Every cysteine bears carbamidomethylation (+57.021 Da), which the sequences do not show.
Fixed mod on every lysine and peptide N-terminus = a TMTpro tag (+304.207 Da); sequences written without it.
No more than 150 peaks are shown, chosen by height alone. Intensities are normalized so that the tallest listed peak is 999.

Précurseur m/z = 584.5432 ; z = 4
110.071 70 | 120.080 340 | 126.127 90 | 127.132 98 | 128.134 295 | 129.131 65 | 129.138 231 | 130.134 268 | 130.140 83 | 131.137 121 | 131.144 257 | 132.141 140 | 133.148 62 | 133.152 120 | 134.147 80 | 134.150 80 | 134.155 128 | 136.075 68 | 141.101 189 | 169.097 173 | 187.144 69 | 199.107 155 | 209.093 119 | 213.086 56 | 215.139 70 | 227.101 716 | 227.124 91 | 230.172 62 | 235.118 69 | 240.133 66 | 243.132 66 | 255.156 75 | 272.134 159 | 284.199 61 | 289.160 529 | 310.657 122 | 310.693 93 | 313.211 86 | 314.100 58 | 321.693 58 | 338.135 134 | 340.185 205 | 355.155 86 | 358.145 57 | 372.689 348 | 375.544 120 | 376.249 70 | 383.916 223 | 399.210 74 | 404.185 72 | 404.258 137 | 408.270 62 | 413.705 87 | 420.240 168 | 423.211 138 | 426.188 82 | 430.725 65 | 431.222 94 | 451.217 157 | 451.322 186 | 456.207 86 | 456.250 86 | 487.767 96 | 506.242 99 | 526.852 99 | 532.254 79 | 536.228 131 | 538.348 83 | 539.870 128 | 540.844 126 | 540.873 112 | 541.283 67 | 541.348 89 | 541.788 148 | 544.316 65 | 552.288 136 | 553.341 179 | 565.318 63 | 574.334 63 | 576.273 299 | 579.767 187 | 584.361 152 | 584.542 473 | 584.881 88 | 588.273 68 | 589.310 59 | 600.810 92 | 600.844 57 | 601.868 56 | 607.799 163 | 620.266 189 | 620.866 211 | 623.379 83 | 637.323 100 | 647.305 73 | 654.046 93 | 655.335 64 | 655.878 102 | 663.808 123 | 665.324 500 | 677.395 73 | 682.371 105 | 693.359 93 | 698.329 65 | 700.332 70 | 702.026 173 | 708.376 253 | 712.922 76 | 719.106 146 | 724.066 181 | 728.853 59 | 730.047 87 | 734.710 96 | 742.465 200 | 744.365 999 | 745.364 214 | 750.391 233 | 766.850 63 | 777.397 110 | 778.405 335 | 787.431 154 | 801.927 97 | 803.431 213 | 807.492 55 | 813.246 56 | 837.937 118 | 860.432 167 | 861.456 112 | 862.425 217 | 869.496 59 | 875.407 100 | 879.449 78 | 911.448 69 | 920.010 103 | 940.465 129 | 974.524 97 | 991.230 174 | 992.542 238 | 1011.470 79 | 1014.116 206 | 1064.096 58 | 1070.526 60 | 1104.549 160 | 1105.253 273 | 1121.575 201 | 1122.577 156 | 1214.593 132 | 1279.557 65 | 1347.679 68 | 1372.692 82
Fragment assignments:
289.160	y2 +NR
404.185	y3 +D
576.273	y5 +AT
647.305	y6 +A
744.365	y7 +P
372.689	y7(2+)
875.407	y8 +M
1214.593	y11 +PEI
607.799	y11(2+)
728.853	y13(2+) +LE
420.240	b1 +D
665.324	b3 +MN
778.405	b4 +L
879.449	b5 +T
992.542	b6 +L
1121.575	b7 +E
1347.679	b9 +PE
272.134	y2-NH3
663.808	y12-NH3(2+)
861.456	b5-H2O
862.425	b5-NH3
974.524	b6-H2O
1104.549	b7-NH3
637.323	a3
584.542	precursor(4+)
240.133	internal PAA
340.185	internal LEP
456.207	internal PAATD
126.127	reporter
127.132	reporter
128.134	reporter
129.131	reporter
129.138	reporter
130.134	reporter
130.140	reporter
131.137	reporter
131.144	reporter
132.141	reporter
133.148	reporter
133.152	reporter
134.147	reporter
134.150	reporter
134.155	reporter
745.364	y7 13C
1122.577	b7 13C
Sequences that fit:
1. DMNLTLEPEIMPAATDNR, confident
Bonds covered: 13 of 17
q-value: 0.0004
Taxon: Homo sapiens
Measured neutral mass: 2334.144 Da

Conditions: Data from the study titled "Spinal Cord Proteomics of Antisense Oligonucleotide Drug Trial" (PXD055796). This one is from Homo sapiens. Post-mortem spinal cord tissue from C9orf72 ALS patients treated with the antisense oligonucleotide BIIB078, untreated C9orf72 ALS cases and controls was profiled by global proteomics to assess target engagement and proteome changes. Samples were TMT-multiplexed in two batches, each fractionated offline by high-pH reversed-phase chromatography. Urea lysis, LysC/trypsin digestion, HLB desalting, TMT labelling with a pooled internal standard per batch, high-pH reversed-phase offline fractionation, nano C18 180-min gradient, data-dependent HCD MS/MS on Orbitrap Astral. The sample: run type: fraction series; material: spinal cord tissue; extract: high-pH reversed-phase peptide fraction; fraction: 62. The protease here was trypsin. Acquisition: HCD on Orbitrap Astral.